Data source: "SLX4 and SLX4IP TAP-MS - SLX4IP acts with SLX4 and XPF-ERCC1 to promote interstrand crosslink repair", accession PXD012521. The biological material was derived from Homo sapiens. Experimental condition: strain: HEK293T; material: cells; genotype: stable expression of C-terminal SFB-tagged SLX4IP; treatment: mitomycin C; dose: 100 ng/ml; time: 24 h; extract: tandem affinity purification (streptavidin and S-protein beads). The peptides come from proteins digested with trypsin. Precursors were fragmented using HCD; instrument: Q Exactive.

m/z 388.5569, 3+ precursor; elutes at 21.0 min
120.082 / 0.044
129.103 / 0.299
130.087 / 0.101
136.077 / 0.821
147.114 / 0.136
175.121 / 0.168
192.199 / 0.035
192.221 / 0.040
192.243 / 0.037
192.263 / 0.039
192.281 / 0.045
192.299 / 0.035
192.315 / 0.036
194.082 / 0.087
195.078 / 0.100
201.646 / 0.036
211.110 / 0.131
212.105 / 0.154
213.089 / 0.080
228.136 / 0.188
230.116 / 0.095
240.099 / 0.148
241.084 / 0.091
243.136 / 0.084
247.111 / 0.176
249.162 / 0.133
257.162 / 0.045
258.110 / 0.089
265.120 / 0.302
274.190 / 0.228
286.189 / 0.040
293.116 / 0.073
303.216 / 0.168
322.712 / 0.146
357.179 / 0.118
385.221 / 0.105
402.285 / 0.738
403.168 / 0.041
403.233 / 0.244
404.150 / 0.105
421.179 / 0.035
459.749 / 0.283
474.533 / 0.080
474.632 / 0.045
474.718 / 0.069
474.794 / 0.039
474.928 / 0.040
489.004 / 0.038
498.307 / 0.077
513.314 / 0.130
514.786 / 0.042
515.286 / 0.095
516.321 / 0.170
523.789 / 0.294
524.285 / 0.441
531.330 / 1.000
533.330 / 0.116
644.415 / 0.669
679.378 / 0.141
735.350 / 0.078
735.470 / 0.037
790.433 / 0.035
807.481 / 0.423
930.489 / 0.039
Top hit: VQEYLEVRK, very high, 99%
Theoretical neutral mass: 1162.6346 Da
Explained intensity: 68%
Bond coverage: 7 of 8
Source protein: Protein SLX4IP (SLX4IP, Q5VYV7)
Protein positions: 53-61
Organism: Homo sapiens
Fragment assignments:
120.082 / 0.044 n/a
129.103 / 0.299 y1-H2O+
130.087 / 0.101 y1-NH3+
136.077 / 0.821 imm. Y
147.114 / 0.136 y1+
175.121 / 0.168 n/a
192.199 / 0.035 n/a
192.221 / 0.040 n/a
192.243 / 0.037 n/a
192.263 / 0.039 n/a
192.281 / 0.045 n/a
192.299 / 0.035 n/a
192.315 / 0.036 n/a
194.082 / 0.087 n/a
195.078 / 0.100 n/a
201.646 / 0.036 y3++
211.110 / 0.131 b2-NH3+
212.105 / 0.154 n/a
213.089 / 0.080 n/a
228.136 / 0.188 b2+
230.116 / 0.095 int(QE-CO)
240.099 / 0.148 int(QE-H2O)
241.084 / 0.091 n/a
243.136 / 0.084 int(LE)
247.111 / 0.176 n/a
249.162 / 0.133 n/a
257.162 / 0.045 y4-H2O++
258.110 / 0.089 int(QE)
265.120 / 0.302 int(EY-CO)
274.190 / 0.228 n/a
286.189 / 0.040 y2-NH3+
293.116 / 0.073 int(EY)
303.216 / 0.168 y2+
322.712 / 0.146 y5++
357.179 / 0.118 b3+
385.221 / 0.105 int(EVR)
402.285 / 0.738 y3+
403.168 / 0.041 n/a
403.233 / 0.244 n/a
404.150 / 0.105 n/a
421.179 / 0.035 n/a
459.749 / 0.283 n/a
474.533 / 0.080 n/a
474.632 / 0.045 n/a
474.718 / 0.069 n/a
474.794 / 0.039 n/a
474.928 / 0.040 n/a
489.004 / 0.038 n/a
498.307 / 0.077 int(LEVR)
513.314 / 0.130 y4-H2O+
514.786 / 0.042 n/a
515.286 / 0.095 n/a
516.321 / 0.170 n/a
523.789 / 0.294 y8-H2O++
524.285 / 0.441 y8-NH3++
531.330 / 1.000 y4+
533.330 / 0.116 n/a
644.415 / 0.669 y5+
679.378 / 0.141 n/a
735.350 / 0.078 n/a
735.470 / 0.037 n/a
790.433 / 0.035 n/a
807.481 / 0.423 y6+
930.489 / 0.039 n/a